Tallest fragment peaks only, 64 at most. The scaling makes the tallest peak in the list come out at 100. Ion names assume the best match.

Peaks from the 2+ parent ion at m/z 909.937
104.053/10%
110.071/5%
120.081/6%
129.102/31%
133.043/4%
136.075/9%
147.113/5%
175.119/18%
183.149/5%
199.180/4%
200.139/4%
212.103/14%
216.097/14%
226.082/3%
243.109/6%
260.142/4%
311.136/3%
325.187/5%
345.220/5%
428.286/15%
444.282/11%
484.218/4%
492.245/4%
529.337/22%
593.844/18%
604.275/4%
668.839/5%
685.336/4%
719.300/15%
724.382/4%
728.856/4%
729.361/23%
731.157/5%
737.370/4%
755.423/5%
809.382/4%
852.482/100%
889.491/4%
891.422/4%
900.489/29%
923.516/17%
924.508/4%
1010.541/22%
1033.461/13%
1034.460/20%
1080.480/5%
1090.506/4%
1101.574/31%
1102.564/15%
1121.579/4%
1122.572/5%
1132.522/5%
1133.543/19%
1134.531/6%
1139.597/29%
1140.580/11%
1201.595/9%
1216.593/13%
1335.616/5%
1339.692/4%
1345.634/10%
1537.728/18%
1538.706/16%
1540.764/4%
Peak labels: y1 = 147.113; y5 = 529.337; y7 = 755.423; y8 = 852.482; y9 = 923.516; y10 = 1010.541; y11 = 1139.597; y13 = 1339.692; y1-H2O = 129.102; y11-H2O = 1121.579; y11-NH3 = 1122.572; int(PPEPA) = 492.245; imm. M = 104.053; imm. C(cam) = 133.043
Plausible peptides:
  TSMC[+57.0215]SIQ[+0.9840]SAPPEPATLK: 0.99
Chemical formula: C76H127N19O28S2 | Bond coverage: 8 of 16 | Organism: Homo sapiens | Order not fixed by the main ion series: T1-C4, S5-I6, P11-E12, P13-L16

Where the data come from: Source organism: Homo sapiens. Sample conditions: material: cell line; strain: OVCA433. Proteolytic enzyme: trypsin. Fragmentation technique: HCD.